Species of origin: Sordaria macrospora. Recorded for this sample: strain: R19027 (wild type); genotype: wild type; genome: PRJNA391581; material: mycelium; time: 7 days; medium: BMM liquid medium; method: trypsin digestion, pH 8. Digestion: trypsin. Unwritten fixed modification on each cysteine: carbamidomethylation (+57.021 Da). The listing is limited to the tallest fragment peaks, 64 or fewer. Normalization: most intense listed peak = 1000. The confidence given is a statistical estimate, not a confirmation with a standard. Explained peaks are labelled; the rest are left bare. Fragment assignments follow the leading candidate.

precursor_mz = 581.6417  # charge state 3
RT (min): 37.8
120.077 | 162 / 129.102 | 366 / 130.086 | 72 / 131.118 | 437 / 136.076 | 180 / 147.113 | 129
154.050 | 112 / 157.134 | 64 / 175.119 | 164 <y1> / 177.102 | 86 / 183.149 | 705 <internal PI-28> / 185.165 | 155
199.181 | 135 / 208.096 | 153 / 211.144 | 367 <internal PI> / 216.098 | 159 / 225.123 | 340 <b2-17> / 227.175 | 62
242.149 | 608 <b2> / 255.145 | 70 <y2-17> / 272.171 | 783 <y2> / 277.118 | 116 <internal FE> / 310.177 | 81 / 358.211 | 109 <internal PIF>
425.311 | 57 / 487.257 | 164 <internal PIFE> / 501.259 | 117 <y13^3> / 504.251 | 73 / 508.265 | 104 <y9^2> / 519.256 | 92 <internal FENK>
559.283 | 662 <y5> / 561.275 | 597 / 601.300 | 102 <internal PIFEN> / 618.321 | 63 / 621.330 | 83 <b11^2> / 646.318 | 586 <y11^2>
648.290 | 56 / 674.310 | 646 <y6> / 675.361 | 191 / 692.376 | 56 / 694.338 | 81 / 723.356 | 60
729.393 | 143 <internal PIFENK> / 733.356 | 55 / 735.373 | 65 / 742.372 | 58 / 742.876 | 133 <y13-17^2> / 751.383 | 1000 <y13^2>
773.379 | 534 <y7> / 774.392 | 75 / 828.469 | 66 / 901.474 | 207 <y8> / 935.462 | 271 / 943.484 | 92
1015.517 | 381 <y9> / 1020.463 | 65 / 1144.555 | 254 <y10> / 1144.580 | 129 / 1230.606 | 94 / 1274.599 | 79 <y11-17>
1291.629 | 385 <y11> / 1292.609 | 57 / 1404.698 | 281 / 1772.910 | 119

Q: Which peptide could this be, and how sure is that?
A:
  IQPIFENKVDGTEPR [99%]